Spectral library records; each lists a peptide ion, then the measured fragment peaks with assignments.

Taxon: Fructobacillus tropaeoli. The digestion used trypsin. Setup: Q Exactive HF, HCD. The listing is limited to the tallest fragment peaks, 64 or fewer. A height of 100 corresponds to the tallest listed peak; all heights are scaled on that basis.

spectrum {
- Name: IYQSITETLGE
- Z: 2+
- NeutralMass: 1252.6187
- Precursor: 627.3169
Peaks
56.050 / 3.6; 70.066 / 13.9; 72.081 / 18.2; 74.061 / 8.9 imm(T); 84.045 / 11.7 imm(E-H2O);
84.081 / 6.1; 86.097 / 100.0 imm(L/I); 87.056 / 2.8; 101.071 / 8.5 imm(Q); 102.055 / 11.3 imm(E);
104.053 / 4.0; 110.072 / 6.6; 120.081 / 7.1; 129.103 / 6.8; 130.050 / 10.2 y1-H2O;
136.076 / 29.3 imm(Y); 141.066 / 2.0; 143.118 / 6.3 internal LG-CO; 147.113 / 2.4; 148.060 / 25.4 y1;
159.077 / 3.6; 159.113 / 17.0; 169.133 / 2.5; 170.045 / 11.8; 171.113 / 4.0 internal LG;
172.071 / 5.2; 173.129 / 3.0 internal SI-CO; 175.119 / 4.7; 187.072 / 13.3 y2-H2O; 187.108 / 3.4;
187.144 / 11.0 internal IT-CO; 197.128 / 5.5 internal IT-H2O; 198.088 / 3.3; 199.180 / 6.8; 201.124 / 2.6 internal SI;
205.082 / 38.9 y2; 212.393 / 7.1; 212.419 / 6.8; 213.087 / 3.5 internal TE-H2O; 215.139 / 9.2 internal IT;
217.134 / 2.2; 231.097 / 3.8 internal TE; 231.170 / 2.2; 249.160 / 9.6 a2; 271.139 / 2.0;
272.160 / 2.8 internal TLG; 277.155 / 5.1 b2; 292.130 / 6.7 internal YQ; 296.198 / 2.5; 303.749 / 2.8;
310.214 / 2.7; 311.172 / 2.3; 314.135 / 6.0 internal TET-H2O; 318.167 / 4.4 y3; 332.145 / 3.6 internal TET;
361.149 / 4.1; 405.217 / 5.6 b3; 419.211 / 2.1 y4; 427.218 / 4.5; 427.292 / 3.6;
474.234 / 7.6 b4-H2O; 476.267 / 4.3; 492.245 / 2.3 b4; 605.314 / 3.1
}
ID confidence: high, 99%

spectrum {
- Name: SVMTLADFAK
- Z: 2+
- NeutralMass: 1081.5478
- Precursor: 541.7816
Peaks
55.055 / 1.8; 56.050 / 9.9; 60.045 / 3.9 a1; 60.142 / 1.2; 61.011 / 2.4;
70.066 / 18.6; 72.081 / 22.5 imm(V); 84.045 / 3.1; 84.081 / 6.4 imm(K-NH3); 86.097 / 22.9 imm(L/I);
87.056 / 6.9; 101.071 / 1.5; 102.055 / 1.6; 104.053 / 27.1 imm(M); 110.071 / 7.0;
114.092 / 5.1; 120.081 / 17.9 imm(F); 129.102 / 7.6 y1-H2O; 130.086 / 3.4 y1-NH3; 136.076 / 4.9;
141.102 / 4.9; 143.118 / 2.8; 147.113 / 8.6 y1; 155.118 / 1.2; 159.089 / 1.5;
159.113 / 100.0 a2; 160.079 / 6.6; 169.097 / 4.8 b2-H2O; 175.118 / 2.1; 185.128 / 1.2 internal LA;
187.108 / 31.7 b2; 187.143 / 3.6 internal TL-CO; 197.129 / 1.7 internal TL-H2O; 203.121 / 1.8; 205.100 / 4.6 internal MT-CO;
215.085 / 3.7 internal MT-H2O; 215.139 / 3.3 internal TL; 218.150 / 6.0 y2; 230.077 / 1.5; 233.096 / 6.3 internal MT;
233.165 / 4.3; 261.160 / 1.6; 263.102 / 1.2 internal DF; 273.126 / 1.7; 286.176 / 1.4 internal TLA;
300.156 / 2.7 internal LAD; 301.188 / 2.9; 303.729 / 4.8; 318.148 / 1.4 b3; 328.168 / 2.7 internal MTL-H2O;
334.140 / 3.0 internal ADF; 346.178 / 1.2 internal MTL; 365.219 / 9.5 y3; 374.215 / 1.3; 401.201 / 2.8 internal TLAD;
405.177 / 1.3 internal ADFA; 410.173 / 1.2; 480.246 / 5.8 y4; 532.245 / 1.6; 551.281 / 8.3 y5;
664.366 / 6.6 y6; 714.683 / 1.2; 765.412 / 5.9 y7; 896.449 / 1.9 y8
}
ID confidence: high, 99%

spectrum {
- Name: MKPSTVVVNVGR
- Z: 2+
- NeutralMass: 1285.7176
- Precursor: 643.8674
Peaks
56.050 / 3.6; 70.066 / 26.1 imm(P); 72.081 / 3.0 imm(V); 74.061 / 2.5 imm(T); 84.045 / 2.2;
84.081 / 9.4 imm(K-NH3); 86.097 / 6.5; 101.071 / 1.9; 104.053 / 13.0 imm(M); 110.071 / 3.2;
120.081 / 1.8; 129.102 / 100.0; 136.076 / 1.6; 147.113 / 1.3; 157.097 / 4.7;
167.082 / 1.7; 167.118 / 1.2; 173.129 / 1.6; 175.118 / 2.1 y1; 183.113 / 2.3;
185.092 / 6.8; 188.074 / 1.5; 201.123 / 1.6; 212.140 / 1.2; 213.557 / 4.6;
215.121 / 4.5; 232.141 / 1.5 y2; 233.095 / 3.4; 243.116 / 2.0 b2-NH3; 244.166 / 1.2;
254.149 / 2.0; 260.142 / 9.3 b2; 261.090 / 3.4; 268.129 / 6.0 internal PST-H2O; 286.139 / 3.6 internal PST;
303.740 / 1.3; 341.184 / 1.6; 357.214 / 2.2; 367.198 / 3.0; 385.207 / 5.5 internal PSTV;
445.251 / 4.7 y4; 456.284 / 1.2; 484.275 / 2.1 internal PSTVV; 514.299 / 2.7 y10++; 544.320 / 6.9 y5;
742.454 / 3.0 y7; 843.509 / 1.4 y8; 1027.581 / 1.8 y10
}
ID confidence: high, 98%

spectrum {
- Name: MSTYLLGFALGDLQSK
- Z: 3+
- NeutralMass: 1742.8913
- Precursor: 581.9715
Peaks
55.055 / 1.3; 56.050 / 5.1; 69.070 / 1.8; 70.065 / 4.3; 72.081 / 18.4;
74.061 / 2.1 y1++; 84.045 / 4.1 imm(Q-NH3); 84.081 / 4.2 imm(K-NH3); 86.092 / 1.3; 86.097 / 100.0 imm(L/I);
88.040 / 1.8 imm(D); 101.071 / 5.3 imm(Q); 104.053 / 11.2 imm(M); 120.071 / 1.3; 120.081 / 55.2 imm(F);
129.103 / 5.2 y1-H2O; 130.066 / 2.1; 130.086 / 2.7 y1-NH3; 133.061 / 1.4; 136.076 / 8.6 imm(Y);
146.063 / 1.4; 147.112 / 5.1 y1; 157.133 / 5.0 internal AL-CO; 159.092 / 2.0; 171.113 / 2.2 internal LG;
173.129 / 3.2; 177.103 / 5.2 internal GF-CO; 185.129 / 2.5 internal AL; 185.165 / 5.8; 191.085 / 3.1 a2;
191.118 / 1.7; 201.123 / 3.3 internal DL-CO; 205.097 / 2.0 internal GF; 213.159 / 2.5; 219.078 / 1.5 b2;
229.118 / 2.5 internal DL; 234.144 / 7.2 y2; 242.149 / 3.0 internal LQ; 244.090 / 1.7; 258.145 / 1.3;
265.118 / 2.3 internal TY; 276.134 / 2.3 internal GFA; 277.155 / 2.4 internal YL; 286.140 / 3.7 internal LGD; 302.116 / 2.0 b3-H2O;
303.739 / 6.7; 310.174 / 4.1; 334.139 / 1.9 internal STY-H2O; 344.193 / 2.4 y3-H2O; 345.176 / 2.9 y3-NH3;
352.149 / 1.9 internal STY; 362.203 / 2.3 y3; 371.229 / 2.1; 378.201 / 1.6 internal TYL; 425.203 / 1.7;
447.223 / 1.5; 465.238 / 1.3; 475.287 / 4.5 y4; 572.268 / 1.6; 590.314 / 2.6 y5;
596.271 / 1.3 b5; 647.335 / 15.7 y6; 760.417 / 3.8 y7; 831.457 / 1.3 y8
}
ID confidence: high, 99%